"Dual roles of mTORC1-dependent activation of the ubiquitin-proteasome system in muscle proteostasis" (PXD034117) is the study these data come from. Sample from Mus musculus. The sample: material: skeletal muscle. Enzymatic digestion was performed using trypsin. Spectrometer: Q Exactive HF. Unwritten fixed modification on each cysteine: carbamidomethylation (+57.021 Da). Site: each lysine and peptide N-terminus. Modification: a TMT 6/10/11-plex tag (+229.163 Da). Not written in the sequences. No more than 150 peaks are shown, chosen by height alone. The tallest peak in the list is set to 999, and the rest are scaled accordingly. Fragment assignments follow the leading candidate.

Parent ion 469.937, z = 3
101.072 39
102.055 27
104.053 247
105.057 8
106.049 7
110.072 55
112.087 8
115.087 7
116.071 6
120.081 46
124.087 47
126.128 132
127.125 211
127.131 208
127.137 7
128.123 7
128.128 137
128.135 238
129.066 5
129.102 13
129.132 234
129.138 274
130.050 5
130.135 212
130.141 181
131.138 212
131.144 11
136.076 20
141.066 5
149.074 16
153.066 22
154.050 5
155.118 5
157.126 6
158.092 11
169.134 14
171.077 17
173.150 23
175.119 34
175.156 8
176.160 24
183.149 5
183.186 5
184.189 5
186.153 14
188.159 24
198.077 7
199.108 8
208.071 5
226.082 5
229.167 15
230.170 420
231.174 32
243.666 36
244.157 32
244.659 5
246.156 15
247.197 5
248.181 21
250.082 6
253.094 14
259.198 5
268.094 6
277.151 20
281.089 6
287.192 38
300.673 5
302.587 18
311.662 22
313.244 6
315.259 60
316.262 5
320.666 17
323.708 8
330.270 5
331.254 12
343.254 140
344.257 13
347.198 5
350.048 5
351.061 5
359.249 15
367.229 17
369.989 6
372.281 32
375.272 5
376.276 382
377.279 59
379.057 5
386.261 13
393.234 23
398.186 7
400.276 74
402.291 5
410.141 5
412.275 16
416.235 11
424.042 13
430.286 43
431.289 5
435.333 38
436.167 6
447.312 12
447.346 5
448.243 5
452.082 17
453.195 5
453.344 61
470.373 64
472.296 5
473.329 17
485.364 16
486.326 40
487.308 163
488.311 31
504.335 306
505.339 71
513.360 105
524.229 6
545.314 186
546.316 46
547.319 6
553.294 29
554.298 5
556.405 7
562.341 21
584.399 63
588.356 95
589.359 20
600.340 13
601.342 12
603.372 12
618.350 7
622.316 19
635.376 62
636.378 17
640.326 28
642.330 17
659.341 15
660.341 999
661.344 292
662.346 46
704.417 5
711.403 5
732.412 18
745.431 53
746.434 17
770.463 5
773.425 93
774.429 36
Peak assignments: 376.276 y1; 504.335 y2; 635.376 y3; 343.254 b1; 430.286 b2; 545.314 b3; 660.341 b4; 773.425 b5; 359.249 y1-17; 486.326 y2-18; 487.308 y2-17; 244.157 y2-17(2+); 618.350 y3-17; 412.275 b2-18; 642.330 b4-18; 315.259 a1; 402.291 a2; 745.431 a5; 101.072 immonium Q; 104.053 immonium M; 230.170 intact tag; 126.128 tag reporter; 127.125 tag reporter; 127.131 tag reporter; 127.137 tag reporter; 128.123 tag reporter; 128.128 tag reporter; 128.135 tag reporter; 129.132 tag reporter; 129.138 tag reporter; 130.135 tag reporter; 130.141 tag reporter; 131.138 tag reporter; 131.144 tag reporter; 105.057 immonium M M+1; 231.174 intact tag M+1; 244.659 y2-17(2+) M+1; 316.262 a1 M+1; 344.257 b1 M+1; 377.279 y1 M+1; 431.289 b2 M+1; 488.311 y2-17 M+1; 505.339 y2 M+1; 546.316 b3 M+1; 547.319 b3 M+2; 636.378 y3 M+1; 661.344 b4 M+1; 662.346 b4 M+2; 746.434 a5 M+1; 774.429 b5 M+1
Peptide: ISDDLMQK
Confidence: near certain, 99%
Lower-ranked matches: none found
Modifications: only the fixed ones
Formula: C55[13C]8H108N12[15N]2O19S
Calculated monoisotopic mass: 1406.7845 Da
Intensity explained: 78%
Backbone bonds with an ion: 7 of 7
Protein match: 26S proteasome non-ATPase regulatory subunit 3 (Psmd3, P14685)
Measured neutral mass: 1406.789 Da